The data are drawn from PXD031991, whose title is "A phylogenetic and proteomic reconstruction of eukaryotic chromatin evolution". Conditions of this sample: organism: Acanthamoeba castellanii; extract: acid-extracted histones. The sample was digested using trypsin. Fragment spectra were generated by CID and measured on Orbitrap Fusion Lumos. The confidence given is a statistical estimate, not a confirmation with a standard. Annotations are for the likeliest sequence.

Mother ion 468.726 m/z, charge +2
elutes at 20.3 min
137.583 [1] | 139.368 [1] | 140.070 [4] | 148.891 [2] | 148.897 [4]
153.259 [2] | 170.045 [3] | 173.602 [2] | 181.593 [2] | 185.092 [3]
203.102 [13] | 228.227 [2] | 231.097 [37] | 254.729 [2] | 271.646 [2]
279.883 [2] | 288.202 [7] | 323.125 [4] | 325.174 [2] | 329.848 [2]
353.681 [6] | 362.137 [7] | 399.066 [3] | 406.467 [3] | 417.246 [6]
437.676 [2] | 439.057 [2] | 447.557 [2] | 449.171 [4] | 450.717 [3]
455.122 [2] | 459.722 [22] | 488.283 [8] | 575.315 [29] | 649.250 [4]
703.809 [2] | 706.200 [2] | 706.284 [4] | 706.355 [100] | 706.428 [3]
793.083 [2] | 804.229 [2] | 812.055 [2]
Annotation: 288.202 (y_2), 417.246 (y_3), 488.283 (y_4), 575.315 (y_5), 706.355 (y_6), 353.681 (y_6^2+), 231.097 (b_2), 362.137 (b_3), 449.171 (b_4), 649.250 (b_6), 203.102 (a_2), 459.722 (precursor-H2O^2+)
Likeliest peptide: TEMSAEIR [95%]
Mods: none
Theoretical neutral mass: 935.4382 Da
Matched intensity: 77%
Backbone bonds with an ion: 5 of 7
Source protein: Archaeal thermosome (ths5, A0A060HJE7)